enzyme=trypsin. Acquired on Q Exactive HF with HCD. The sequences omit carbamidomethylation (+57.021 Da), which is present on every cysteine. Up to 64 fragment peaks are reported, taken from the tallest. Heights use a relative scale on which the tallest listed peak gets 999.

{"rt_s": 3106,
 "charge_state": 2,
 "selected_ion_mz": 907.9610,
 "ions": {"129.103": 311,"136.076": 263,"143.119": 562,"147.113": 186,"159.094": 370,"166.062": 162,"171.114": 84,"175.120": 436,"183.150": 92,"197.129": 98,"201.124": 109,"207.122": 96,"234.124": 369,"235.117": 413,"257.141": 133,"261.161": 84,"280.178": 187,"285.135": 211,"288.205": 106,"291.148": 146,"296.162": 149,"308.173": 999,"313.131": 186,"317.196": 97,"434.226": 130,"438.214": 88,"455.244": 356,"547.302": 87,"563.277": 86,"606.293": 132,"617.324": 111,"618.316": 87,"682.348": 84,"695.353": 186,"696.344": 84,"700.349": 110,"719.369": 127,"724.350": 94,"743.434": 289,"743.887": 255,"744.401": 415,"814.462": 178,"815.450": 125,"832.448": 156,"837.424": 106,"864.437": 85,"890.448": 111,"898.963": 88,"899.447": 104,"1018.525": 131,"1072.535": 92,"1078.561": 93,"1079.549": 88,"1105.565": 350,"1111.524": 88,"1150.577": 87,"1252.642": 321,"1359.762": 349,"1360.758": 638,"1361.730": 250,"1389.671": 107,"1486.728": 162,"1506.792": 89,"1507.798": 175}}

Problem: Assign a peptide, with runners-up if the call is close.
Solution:
1. AAWPHFSWLLSQSER, 0.99

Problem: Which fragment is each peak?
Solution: 159.094 -> imm. W, 175.120 -> y1, 563.277 -> b5, 606.293 -> y5, 618.316 -> y10-NH3^2, 695.353 -> y11^2, 719.369 -> y6, 743.887 -> y12^2, 832.448 -> y7, 898.963 -> prec-H2O^2, 899.447 -> prec-NH3^2, 1018.525 -> y8, 1105.565 -> y9, 1252.642 -> y10, 1389.671 -> y11, 1486.728 -> y12

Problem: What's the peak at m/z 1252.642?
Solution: Peak m/z 1252.642 -> y10: the last 10 residues (FSWLLSQSER), charge 1+.

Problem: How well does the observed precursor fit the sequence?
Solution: Error +9.6 ppm vs. calculated m/z 907.9523.

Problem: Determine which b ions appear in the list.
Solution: b5.